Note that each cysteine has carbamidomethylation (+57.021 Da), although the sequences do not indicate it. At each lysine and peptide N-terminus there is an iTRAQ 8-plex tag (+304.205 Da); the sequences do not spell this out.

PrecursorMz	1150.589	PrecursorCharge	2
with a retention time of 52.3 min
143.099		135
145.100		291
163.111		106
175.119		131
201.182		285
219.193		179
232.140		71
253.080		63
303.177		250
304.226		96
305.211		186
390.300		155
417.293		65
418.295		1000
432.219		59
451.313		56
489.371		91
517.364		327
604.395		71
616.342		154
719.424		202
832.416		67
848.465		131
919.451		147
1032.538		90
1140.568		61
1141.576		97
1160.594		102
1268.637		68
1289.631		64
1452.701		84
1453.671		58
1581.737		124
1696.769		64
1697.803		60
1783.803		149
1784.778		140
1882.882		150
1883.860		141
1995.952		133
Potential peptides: {"LVSDEYEQLSSEALEAGR": 0.99}
Molecular formula: C91[13C]7H158N25[15N]O37; Calculated monoisotopic mass: 2299.1486 Da; Bond coverage: 15 of 17; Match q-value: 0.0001; Cleavage: one end was not made by the enzyme
Explained peaks: 175.119: y1, 232.140: y2, 303.177: y3, 432.219: y4, 616.342: y6, 832.416: y8, 919.451: y9, 1032.538: y10, 1160.594: y11, 1289.631: y12, 1452.701: y13, 1581.737: y14, 1696.769: y15, 1783.803: y16, 1882.882: y17, 418.295: b1, 517.364: b2, 604.395: b3, 719.424: b4, 848.465: b5, 1140.568: b7, 1268.637: b8, 390.300: a1, 489.371: a2, 1141.576: p-H2O(2+), 305.211: intact tag

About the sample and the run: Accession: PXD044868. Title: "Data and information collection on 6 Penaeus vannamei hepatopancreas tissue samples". Sample species: Penaeus vannamei. The sample: material: hepatopancreas; treatment: white spot syndrome virus infection; time: 12 h post infection. The proteins had been digested by trypsin. The mass spectrometer was Q Exactive HF.